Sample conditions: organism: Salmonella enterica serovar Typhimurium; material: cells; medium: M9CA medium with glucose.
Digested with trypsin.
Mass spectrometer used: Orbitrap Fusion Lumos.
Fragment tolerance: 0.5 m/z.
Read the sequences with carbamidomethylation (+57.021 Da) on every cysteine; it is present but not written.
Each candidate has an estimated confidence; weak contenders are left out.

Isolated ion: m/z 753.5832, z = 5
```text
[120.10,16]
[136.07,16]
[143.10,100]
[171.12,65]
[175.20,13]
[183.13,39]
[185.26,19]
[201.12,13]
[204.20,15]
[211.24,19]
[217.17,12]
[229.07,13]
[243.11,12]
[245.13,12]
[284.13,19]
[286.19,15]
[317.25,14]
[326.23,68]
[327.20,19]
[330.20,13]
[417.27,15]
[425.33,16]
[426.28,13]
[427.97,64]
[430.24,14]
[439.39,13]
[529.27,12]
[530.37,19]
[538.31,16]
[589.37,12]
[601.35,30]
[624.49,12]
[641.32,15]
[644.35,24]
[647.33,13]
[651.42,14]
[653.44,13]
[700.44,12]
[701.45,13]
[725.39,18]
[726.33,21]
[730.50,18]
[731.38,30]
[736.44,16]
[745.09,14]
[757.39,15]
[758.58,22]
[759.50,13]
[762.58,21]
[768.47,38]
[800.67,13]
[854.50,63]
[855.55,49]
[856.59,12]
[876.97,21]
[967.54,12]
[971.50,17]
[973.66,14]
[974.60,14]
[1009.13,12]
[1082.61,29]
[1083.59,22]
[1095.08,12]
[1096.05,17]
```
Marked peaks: a2 = 143.10; b2 = 171.12; y8(2+) = 427.97; y8 = 854.50; y10 = 1082.61; y6 = 644.35; y10 13C = 1083.59; b3 = 284.13; imm. F = 120.10; y2 = 204.20; b8 or y7 = 757.39; y3 = 317.25; y4 = 430.24; y5 = 529.27; y9 or y17(2+) = 967.54
Top hit: AVIGDATEEQHLSLHDNHFDNQPIDLPLDVLLGK
Certainty: 90%
Modifications: none
Elemental formula: C166H259N45O55
Precursor error: -1.5 ppm
Share of listed intensity explained: 35%
Cleavages seen: 9 of 33
Neutral mass: 3762.880 Da
Cleavage: one end was not made by the enzyme
Order not shown by the fragments: A1-V2, G4-I24, D25-L26, P27-L28, G33-K34